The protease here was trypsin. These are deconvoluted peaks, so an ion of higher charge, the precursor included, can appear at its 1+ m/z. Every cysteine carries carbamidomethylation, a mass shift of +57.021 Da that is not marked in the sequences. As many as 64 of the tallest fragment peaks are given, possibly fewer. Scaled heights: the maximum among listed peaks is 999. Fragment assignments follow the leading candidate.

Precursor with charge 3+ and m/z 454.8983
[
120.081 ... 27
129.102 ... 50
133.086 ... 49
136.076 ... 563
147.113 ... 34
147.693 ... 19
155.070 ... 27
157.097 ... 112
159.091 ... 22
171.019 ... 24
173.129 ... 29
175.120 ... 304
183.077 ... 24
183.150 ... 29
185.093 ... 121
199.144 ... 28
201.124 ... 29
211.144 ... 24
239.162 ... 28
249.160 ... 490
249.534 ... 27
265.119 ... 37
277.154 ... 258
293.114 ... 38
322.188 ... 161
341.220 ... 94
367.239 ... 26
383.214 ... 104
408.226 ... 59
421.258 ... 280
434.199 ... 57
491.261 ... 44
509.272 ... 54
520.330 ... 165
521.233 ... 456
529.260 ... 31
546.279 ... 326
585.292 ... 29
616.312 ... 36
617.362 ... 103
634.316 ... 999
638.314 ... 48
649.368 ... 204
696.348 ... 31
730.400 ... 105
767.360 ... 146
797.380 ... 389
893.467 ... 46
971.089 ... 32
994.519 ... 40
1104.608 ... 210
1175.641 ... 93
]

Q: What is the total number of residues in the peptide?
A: 12 amino acid residues.

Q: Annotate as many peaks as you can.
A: immonium Y 136.076, a2 157.097, y1 175.120, b2 185.093, y3 383.214, y4 546.279, y6 730.400, y7 893.467, y8 994.519

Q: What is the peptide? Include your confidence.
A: SPSPTYALYAHR
Confidence: firm

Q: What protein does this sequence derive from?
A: Mediator of RNA polymerase II transcription subunit 15 isoform X1 (LOC113502404, A0A7E5WGE0, Trichoplusia ni), residues 188 to 199.